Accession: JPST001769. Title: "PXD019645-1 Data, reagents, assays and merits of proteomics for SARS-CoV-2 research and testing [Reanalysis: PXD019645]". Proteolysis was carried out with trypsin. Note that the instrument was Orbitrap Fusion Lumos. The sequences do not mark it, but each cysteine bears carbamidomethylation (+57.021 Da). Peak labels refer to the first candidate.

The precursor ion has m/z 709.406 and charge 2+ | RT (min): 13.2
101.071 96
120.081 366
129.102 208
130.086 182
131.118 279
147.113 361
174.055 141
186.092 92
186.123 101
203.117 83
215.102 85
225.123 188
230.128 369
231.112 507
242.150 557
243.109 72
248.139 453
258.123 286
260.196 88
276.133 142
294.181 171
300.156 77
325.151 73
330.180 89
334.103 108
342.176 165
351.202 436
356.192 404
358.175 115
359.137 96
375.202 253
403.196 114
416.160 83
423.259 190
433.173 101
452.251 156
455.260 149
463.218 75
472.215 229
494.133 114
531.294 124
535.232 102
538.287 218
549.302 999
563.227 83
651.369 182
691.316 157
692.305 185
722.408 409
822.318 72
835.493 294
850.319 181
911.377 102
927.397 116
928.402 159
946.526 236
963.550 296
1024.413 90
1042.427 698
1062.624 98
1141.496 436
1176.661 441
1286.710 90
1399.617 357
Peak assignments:
m/z 242.15: b2
m/z 1176.66: y10
m/z 722.41: y6
m/z 356.19: b3
m/z 147.11: y1
m/z 963.55: y8
m/z 835.49: y7
m/z 946.53: y8-NH3
m/z 538.29: y4
m/z 129.10: y1-H2O
m/z 423.26: y3
m/z 225.12: b2-NH3
m/z 651.37: y5
m/z 130.09: y1-NH3
m/z 342.18: int(QNV)
m/z 455.26: b4
m/z 1062.62: y9
m/z 101.07: imm. Q
m/z 1286.71: y11-H2O
m/z 260.20: y2
m/z 300.16: int(ALD)
m/z 463.22: int(ALDY)
Suggested sequence: LQNVQIALDYLK (0.99)
Mods: none; Elemental formula: C65H108N16O19; Theoretical neutral mass: 1416.7977 Da; Backbone bonds with an ion: 10 of 11; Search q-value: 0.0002; Stretches of unproven order: L1-Q2